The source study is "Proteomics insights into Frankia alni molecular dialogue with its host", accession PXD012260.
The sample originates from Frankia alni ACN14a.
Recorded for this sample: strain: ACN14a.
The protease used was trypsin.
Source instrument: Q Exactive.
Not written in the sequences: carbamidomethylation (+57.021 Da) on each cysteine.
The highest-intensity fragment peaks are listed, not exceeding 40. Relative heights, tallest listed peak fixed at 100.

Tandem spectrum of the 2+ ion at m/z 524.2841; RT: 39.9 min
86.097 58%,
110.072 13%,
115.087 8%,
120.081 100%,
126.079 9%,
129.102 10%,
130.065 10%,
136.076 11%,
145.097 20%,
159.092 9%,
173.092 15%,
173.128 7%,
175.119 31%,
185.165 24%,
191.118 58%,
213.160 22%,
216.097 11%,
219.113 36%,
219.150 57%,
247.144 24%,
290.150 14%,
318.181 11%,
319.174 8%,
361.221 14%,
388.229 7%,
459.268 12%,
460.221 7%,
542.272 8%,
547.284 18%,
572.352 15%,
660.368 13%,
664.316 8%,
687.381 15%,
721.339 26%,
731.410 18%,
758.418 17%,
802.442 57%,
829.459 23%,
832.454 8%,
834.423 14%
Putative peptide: AFAADLAAAAR (very strong, 99%)
PTMs: none | Molecular formula: C46H74N14O14 | Backbone bonds with an ion: 7 of 10 | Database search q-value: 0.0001 | Protein: non-specific serine/threonine protein kinase (FRAAL0428, Q0RTJ5) | Position in protein: 275-285 | Order not fixed by the main ion series: A1-F2
Ions assigned:
  86.097 imm(L/I)
  120.081 imm(F)
  175.119 y1
  191.118 a2
  219.113 b2
  290.150 b3
  388.229 y4
  459.268 y5
  572.352 y6
  687.381 y7
  758.418 y8
  829.459 y9